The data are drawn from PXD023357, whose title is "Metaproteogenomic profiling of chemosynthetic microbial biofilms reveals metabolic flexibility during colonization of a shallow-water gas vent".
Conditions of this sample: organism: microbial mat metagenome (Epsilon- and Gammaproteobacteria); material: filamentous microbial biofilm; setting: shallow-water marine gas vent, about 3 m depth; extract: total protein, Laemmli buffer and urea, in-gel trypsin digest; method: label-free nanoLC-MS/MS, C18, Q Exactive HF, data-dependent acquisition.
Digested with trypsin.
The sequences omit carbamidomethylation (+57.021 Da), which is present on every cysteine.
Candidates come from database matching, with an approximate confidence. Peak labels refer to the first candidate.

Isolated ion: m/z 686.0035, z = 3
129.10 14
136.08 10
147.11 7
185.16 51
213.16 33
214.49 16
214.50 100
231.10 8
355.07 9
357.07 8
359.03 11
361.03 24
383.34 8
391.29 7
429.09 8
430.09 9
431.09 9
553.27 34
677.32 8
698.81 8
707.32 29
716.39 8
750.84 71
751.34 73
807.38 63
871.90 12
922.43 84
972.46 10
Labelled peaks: 553.27 is y5 | 707.32 is y12++ | 750.84 is y13++ +S | 807.38 is y14++ +I | 871.90 is y15++ +E | 922.43 is y16++ +T | 213.16 is b2 +LV | 698.81 is y12-NH3++ | 185.16 is a2 | 231.10 is TE internal | 136.08 is imm(Y) | 751.34 is y13++ isotope
Peptide matches: {"LVTEISPEYAERN[+0.9840]GGYTR": "85%"}
Modified residues: deamidation on N13 | Formula: C89H138N24O32 | Calculated monoisotopic mass: 2054.9909 Da | Mass error: -1.1 ppm | Matched intensity: 65% | Bonds covered: 6 of 17 | Neutral mass: 2054.989 Da